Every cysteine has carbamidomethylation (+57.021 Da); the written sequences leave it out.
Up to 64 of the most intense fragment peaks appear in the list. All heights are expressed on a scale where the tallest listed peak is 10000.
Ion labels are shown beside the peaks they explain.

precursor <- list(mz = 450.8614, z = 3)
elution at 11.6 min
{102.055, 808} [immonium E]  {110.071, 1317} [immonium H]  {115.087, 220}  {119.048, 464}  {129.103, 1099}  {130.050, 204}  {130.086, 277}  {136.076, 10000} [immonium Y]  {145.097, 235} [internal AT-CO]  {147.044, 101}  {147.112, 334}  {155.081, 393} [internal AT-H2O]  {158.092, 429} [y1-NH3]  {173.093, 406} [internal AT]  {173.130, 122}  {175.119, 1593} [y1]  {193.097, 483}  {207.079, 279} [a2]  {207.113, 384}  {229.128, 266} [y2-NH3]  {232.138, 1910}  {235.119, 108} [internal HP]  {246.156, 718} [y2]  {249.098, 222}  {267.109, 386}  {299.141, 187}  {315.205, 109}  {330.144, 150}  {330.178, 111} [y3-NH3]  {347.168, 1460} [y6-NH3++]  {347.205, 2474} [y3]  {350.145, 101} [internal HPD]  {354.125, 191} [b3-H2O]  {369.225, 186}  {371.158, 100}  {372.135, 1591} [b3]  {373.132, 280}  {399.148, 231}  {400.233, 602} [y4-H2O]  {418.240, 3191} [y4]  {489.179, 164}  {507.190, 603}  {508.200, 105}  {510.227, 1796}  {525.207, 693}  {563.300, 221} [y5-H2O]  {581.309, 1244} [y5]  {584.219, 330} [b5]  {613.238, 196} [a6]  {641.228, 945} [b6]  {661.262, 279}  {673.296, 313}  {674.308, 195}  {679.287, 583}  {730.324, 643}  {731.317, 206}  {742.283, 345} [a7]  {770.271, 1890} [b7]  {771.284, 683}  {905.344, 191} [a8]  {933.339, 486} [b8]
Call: M(+31.99)AHPDGEYATAR, highly likely
Modifications: dioxidation on M1 | Theoretical neutral mass: 1349.5670 Da | Precursor error: -3.4 ppm | Intensity explained: 70% | Cleavages seen: 8 of 11 | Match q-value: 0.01 | Order not shown by the fragments: M1-H3, P4-D5

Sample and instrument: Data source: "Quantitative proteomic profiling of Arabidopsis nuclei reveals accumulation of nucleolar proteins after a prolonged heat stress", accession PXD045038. Taxon: Arabidopsis thaliana. The sample: strain: Col-0; material: seedling nuclei; time: 15-day-old seedlings; medium: MS medium with 1% sucrose; extract: nuclear protein extract. The protease used was trypsin. The instrument used was Q Exactive Plus.